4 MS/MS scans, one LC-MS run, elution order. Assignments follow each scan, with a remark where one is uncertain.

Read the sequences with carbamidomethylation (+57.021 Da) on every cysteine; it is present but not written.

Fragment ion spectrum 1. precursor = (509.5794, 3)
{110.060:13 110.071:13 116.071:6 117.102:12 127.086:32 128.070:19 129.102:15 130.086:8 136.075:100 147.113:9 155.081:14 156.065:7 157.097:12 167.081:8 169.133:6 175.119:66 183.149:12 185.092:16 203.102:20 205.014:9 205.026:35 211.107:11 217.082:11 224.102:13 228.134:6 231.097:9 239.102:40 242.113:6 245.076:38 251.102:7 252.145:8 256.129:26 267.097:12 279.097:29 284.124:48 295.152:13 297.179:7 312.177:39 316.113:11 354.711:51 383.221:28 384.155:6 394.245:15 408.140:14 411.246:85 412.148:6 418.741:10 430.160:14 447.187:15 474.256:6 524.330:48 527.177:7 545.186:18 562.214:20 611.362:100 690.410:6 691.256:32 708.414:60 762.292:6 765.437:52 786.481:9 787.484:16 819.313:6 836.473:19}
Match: (+26)-QEYDEAGPSIVHR (prob. 90%)
Precursor error: +0.2 ppm; Observed mass: 1525.716 Da
Assigned peaks: 611.362 [y5] | 136.075 [Y immonium] | 411.246 [y3] | 175.119 [y1] | 708.414 [y6] | 765.437 [y7] | 354.711 [y6(2+)] | 284.124 [b2] | 524.330 [y4] | 312.177 [y2] | 245.076 [internal DE] | 691.256 [b5] | 127.086 [a1] | 279.097 [internal YD] | 383.221 [y7(2+)] | 256.129 [a2] | 562.214 [b4] | 836.473 [y8] | 545.186 [b4-NH3] | 185.092 [internal PS] | 447.187 [b3] | 408.140 [internal EYD] | 430.160 [b3-NH3] | 155.081 [b1] | 224.102 [internal GPS-H2O] | 295.152 [y2-NH3] | 110.071 [H immonium] | 267.097 [b2-NH3] | 157.097 [internal PS-CO] | 217.082 [internal DE-CO] | 316.113 [internal DEA] | 418.741 [y8(2+)] | 167.081 [internal PS-H2O] | 251.102 [internal YD-CO] | 297.179 [y5-H2O(2+)] | 819.313 [b7] | 762.292 [b6] | 690.410 [y6-H2O] | 242.113 [internal GPS] | 474.256 [y9-H2O(2+)]

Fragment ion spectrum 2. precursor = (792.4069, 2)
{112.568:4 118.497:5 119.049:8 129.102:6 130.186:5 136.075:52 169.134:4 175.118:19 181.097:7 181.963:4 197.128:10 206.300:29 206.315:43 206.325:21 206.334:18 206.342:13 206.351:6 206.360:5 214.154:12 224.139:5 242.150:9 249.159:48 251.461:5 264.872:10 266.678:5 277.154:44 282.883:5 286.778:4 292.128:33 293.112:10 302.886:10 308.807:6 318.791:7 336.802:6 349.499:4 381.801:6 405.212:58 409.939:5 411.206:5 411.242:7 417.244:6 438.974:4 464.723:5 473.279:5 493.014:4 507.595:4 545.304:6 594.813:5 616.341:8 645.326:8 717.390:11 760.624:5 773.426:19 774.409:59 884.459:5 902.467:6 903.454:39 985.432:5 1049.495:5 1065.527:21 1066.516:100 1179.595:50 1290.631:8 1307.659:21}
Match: IYQIYEGTAQIQ(deam)R (prob. 95%)
Precursor error: +0.1 ppm; Observed mass: 1582.799 Da
Assigned peaks: 1066.516 [y9] | 774.409 [y7] | 405.212 [b3] | 136.075 [Y immonium] | 1179.595 [y10] | 249.159 [a2] | 277.154 [b2] | 903.454 [y8] | 292.128 [internal YQ] | 1307.659 [y11] | 175.118 [y1] | 214.154 [internal QI-CO] | 717.390 [y6] | 293.112 [internal YE] | 242.150 [internal QI] | 616.341 [y5] | 645.326 [y11-H2O(2+)] | 1290.631 [y11-NH3] | 545.304 [y4] | 417.244 [y3] | 1049.495 [y9-NH3]

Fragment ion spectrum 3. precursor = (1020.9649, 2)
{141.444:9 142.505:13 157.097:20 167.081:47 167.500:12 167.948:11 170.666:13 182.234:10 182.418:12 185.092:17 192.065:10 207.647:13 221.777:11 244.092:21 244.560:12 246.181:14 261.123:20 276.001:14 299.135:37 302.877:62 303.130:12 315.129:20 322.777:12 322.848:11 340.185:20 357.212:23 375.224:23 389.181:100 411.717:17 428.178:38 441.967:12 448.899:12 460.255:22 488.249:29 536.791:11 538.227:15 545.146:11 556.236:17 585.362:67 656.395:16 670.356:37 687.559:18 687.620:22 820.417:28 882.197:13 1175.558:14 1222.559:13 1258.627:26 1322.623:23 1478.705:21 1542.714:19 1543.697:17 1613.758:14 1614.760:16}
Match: (ac)-AANEAGYFNEEM(ox)APIEVK (prob. 85%)
Precursor error: +0.3 ppm; Observed mass: 2039.915 Da
Assigned peaks: 585.362 [y5] | 167.081 [b2-H2O] | 428.178 [b4] | 299.135 [b3] | 1258.627 [y11-CH4SO] | 1322.623 [y11] | 357.212 [y3-H2O] | 375.224 [y3] | 157.097 [a2] | 340.185 [internal PIE] | 315.129 [internal ANE] | 1542.714 [y13] | 185.092 [b2] | 556.236 [b6] | 656.395 [y6] | 1614.760 [y14 M+1] | 538.227 [b6-H2O] | 1613.758 [y14] | 1175.558 [y10] | 246.181 [y2]

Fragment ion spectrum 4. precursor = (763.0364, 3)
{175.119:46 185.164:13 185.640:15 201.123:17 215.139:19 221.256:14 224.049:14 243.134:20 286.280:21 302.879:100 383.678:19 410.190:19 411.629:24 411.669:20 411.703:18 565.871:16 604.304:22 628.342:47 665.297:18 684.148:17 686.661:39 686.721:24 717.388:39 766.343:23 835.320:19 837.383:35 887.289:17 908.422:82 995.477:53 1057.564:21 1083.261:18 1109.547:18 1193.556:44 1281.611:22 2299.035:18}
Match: RGTGGVDTAAVADVYDISNIDR and a sodium ion in place of a proton (+21.982 Da), position not fixed by the fragments (prob. 40%)
Observed mass: 2286.087 Da
Assigned peaks: 908.422 [b10] | 995.477 [y8] | 175.119 [y1] | 1193.556 [b13] | 717.388 [y6] | 837.383 [b9] | 766.343 [b8] | 604.304 [y5] | 410.190 [b9-H2O(2+)] | 383.678 [b8(2+)] | 665.297 [b7] | 201.123 [internal IS]

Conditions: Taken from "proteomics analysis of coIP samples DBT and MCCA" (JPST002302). Taxonomy: Mus musculus. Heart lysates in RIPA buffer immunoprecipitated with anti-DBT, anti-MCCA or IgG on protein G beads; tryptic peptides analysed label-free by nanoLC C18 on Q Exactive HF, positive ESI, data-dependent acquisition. Experimental condition: treatment: IgG control pull-down. Protease: trypsin. Fragmented using HCD.